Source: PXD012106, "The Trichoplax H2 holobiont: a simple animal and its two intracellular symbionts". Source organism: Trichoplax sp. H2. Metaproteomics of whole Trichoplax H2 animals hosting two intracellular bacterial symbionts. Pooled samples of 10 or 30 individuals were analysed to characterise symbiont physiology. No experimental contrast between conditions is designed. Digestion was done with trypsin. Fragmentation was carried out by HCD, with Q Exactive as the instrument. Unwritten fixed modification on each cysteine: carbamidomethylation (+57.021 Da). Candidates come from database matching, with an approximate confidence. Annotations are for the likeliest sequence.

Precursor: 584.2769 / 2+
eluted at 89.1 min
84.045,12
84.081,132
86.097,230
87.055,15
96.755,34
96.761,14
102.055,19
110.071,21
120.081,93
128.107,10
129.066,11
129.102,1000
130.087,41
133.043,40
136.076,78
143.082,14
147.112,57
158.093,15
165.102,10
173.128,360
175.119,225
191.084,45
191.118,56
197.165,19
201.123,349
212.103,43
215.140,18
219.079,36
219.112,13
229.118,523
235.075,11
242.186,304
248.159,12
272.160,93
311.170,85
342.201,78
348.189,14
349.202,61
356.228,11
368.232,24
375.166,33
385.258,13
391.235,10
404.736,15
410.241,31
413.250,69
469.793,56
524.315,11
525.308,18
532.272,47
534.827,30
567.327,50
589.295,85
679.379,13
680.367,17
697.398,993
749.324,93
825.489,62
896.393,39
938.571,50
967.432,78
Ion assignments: 147.112 y1, 348.189 y4, 532.272 y6, 589.295 y7, 749.324 y8, 375.166 y8++, 896.393 y9, 967.432 y10, 201.123 b2, 272.160 b3, 129.102 y1-H2O, 130.087 y1-NH3, 173.128 a2, 84.081 Imm-K-NH3, 86.097 Imm-L/I, 120.081 Imm-F, 133.043 Imm-C(cam)
Candidates, best first: {"SIAFCGPSGSGK": "99%"}
Modifications: only the fixed ones | Calculated mass: 1166.5390 Da | Backbone bonds with an ion: 7 of 11 | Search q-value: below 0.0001 | Source protein: guanylate kinase (TRIADDRAFT_50000, B3RRU9) | Protein positions: 5-16 | Neutral mass: 1166.539 Da
Probable second peptide in the scan: VELKPTNPIR/2 at m/z 583.85, with 175.119 y1, 229.118 b2, 342.201 b3, 385.258 y3, 697.398 y6, 825.489 y7, 938.571 y8